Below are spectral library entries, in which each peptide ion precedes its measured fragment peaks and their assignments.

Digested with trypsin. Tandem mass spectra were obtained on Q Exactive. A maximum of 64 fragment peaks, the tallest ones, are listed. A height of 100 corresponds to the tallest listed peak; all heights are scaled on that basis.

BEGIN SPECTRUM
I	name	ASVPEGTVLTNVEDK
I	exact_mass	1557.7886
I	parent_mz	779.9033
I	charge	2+
1301.66 (34.4)(y12+) 1204.61 (32.1)(y11+)
1186.60 (9.4)(y11-H2O+) 1075.56 (72.0)(y10+)
1057.56 (9.4)(y10-H2O+) 1018.54 (13.8)(y9+)
917.49 (34.4)(y8+) 881.45 (8.9)
818.42 (70.2)(y7+) 796.41 (8.4)
705.34 (71.3)(y6+) 692.39 (41.8)
680.36 (9.4) 651.33 (32.6)(y12++)
642.33 (19.3)(y12-H2O++) 604.29 (34.8)(y5+)
597.33 (15.0)(int(PEGTVL)) 579.31 (10.7)
569.33 (12.7) 503.33 (17.6)
490.25 (20.4)(y4+) 484.24 (20.4)(b5+)
466.23 (24.6)(b5-H2O+) 456.25 (15.6)(a5+)
438.24 (8.3) 428.25 (10.2)(int(VLTN))
391.18 (24.6)(y3+) 385.17 (33.3)(int(PEGT))
373.17 (30.8)(y3-H2O+) 369.18 (10.2)
367.16 (42.4) 329.18 (8.1)(int(LTN))
315.17 (10.7)(int(TNV)) 311.17 (8.9)(int(LTN-H2O))
284.12 (52.0)(int(PEG)) 270.11 (8.9)
262.14 (44.1)(y2+) 258.14 (9.8)(b3+)
244.13 (8.7)(y2-H2O+) 243.11 (17.0)
240.13 (52.1)(b3-H2O+) 231.10 (11.4)
227.10 (97.3)(int(PE)) 226.12 (11.6)
216.10 (13.2)(int(TN)) 215.14 (8.7)(int(LT))
212.10 (12.5) 201.12 (9.4)(int(TV))
201.09 (12.7) 199.11 (100.0)(int(PE-CO))
197.13 (9.7)(int(VP)) 186.12 (9.2)
185.09 (8.7) 183.11 (8.6)(int(TV-H2O))
175.12 (21.4) 169.10 (8.6)
159.08 (21.8)(b2+) 147.11 (23.6)(y1+)
141.07 (11.3)(b2-H2O+) 136.08 (17.0)
130.09 (12.9)(y1-NH3+) 129.10 (67.7)(y1-H2O+)
129.07 (8.6) 120.08 (15.3)
END SPECTRUM
Certainty: near certain, 99%